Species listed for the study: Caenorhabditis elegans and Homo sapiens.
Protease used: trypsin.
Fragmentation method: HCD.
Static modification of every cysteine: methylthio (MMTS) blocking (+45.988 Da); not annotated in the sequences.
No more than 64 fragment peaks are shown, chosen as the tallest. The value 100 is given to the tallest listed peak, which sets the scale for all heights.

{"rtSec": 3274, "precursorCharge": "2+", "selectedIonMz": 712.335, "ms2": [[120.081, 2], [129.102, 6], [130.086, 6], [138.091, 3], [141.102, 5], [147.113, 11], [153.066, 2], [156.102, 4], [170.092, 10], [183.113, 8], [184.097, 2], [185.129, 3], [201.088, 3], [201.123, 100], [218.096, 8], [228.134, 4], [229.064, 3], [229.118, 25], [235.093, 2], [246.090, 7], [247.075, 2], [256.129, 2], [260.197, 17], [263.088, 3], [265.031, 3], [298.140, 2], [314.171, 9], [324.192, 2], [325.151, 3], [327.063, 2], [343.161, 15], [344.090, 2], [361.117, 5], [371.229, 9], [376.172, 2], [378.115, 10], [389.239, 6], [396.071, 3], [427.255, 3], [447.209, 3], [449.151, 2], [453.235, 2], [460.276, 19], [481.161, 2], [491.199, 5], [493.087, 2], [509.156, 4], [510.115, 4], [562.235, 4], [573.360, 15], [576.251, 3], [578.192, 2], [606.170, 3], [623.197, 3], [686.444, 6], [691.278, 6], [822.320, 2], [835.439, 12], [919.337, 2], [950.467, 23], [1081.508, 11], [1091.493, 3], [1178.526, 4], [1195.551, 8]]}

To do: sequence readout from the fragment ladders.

The precursor at m/z 712.335, charge 2+, has a neutral mass of 1422.655 Da.

We read the y series from the C-terminus, starting from water plus a proton (19.018):
y1 147.113: +128.095 = K
y2 260.197: +113.084 = L/I
y3 389.239: +129.042 = E
y4 460.276: +71.037 = A
y5 573.360: +113.084 = L/I
y6 686.444: +113.084 = L/I
y7 835.439: +148.995 = C(+45.99)
y8 950.467: +115.028 = D
y9 1081.508: +131.041 = M
y10 1195.551: +114.043 = N
MH+ exceeds the last y ion by 228.11, corresponding to tentatively D + L/I, or E + V, or M + P, order unknown

b fragments, read from the N-terminus, starting with one proton (1.007):
b2 229.118: +228.111 = tentatively D + L/I, or E + V, or M + P, order unknown
b3 343.161: +114.043 = N

Result: (228.111 Da)NMDCLLAELK, incomplete where a mass is shown. Read L as L or I.

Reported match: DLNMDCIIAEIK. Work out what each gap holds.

DL accounts for the 228.111 gap (calc. 228.111).
The whole peptide comes to 1422.656 Da, against 1422.655 measured.

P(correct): 0.99
Fragment annotation:
mz,ion
201.123,a2
229.118,b2
950.467,y8
460.276,y4
260.197,y2
573.360,y5
343.161,b3
835.439,y7
1081.508,y9
147.113,y1
378.115,internal DCI
314.171,internal IAE
371.229,y3-H2O
1195.551,y10
218.096,internal NM-CO
246.090,internal NM
389.239,y3
129.102,y1-H2O
130.086,y1-NH3
686.444,y6
491.199,internal DCII
361.117,internal NMD
1178.526,y10-NH3
510.115,internal NMDC
228.134,internal LN
509.156,internal MDCI
265.031,internal DC
185.129,internal IA
201.088,internal AE
427.255,internal IIAE
396.071,internal MDC
447.209,internal CIIA
263.088,internal CI
325.151,b3-H2O
376.172,internal CII
235.093,internal CI-CO
247.075,internal MD